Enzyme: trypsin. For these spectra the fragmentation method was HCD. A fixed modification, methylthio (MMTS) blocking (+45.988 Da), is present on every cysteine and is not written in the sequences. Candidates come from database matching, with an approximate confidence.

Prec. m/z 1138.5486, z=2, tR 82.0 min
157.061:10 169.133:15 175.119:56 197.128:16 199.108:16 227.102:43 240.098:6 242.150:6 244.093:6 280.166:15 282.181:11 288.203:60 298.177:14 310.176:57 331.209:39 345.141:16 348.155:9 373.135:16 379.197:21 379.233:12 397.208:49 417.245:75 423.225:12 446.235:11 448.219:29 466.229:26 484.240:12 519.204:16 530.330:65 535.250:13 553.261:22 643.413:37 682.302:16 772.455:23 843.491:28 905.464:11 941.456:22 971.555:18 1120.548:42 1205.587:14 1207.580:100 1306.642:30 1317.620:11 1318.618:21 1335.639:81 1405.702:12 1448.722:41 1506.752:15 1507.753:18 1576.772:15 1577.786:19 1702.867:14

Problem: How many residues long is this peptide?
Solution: Number of residues: 20.

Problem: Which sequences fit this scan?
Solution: [Gln->pyro-Glu]-QVVSSSEQLQSCQAEIIELR
Chance of being right: 99%
Not ruled out: none

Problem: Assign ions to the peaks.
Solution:
  175.119 y1
  242.150 internal-QL
  282.181 a3
  288.203 y2
  310.176 b3
  345.141 internal-SEQ
  379.197 b4-H2O
  397.208 b4
  417.245 y3
  466.229 b5-H2O
  484.240 b5
  530.330 y4
  553.261 b6-H2O
  643.413 y5
  682.302 b7-H2O
  772.455 y6
  843.491 y7
  941.456 b9
  971.555 y8
  1120.548 y9
  1207.580 y10
  1317.620 y11-H2O
  1318.618 y11-NH3
  1335.639 y11
  1448.722 y12
  1576.772 y13
  1577.786 y13+i

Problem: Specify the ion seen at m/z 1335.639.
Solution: The ion at m/z 1335.639 is y11, corresponding to the last 11 residues (QSCQAEIIELR), charge 1+.

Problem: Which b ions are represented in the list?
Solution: b3, b4, b5 and b9.

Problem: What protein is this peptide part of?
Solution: Keratin, type I cuticular Ha4 (KRT34, O76011, Homo sapiens), residues 257 to 276; the same sequence is also encoded elsewhere (other genes: 1).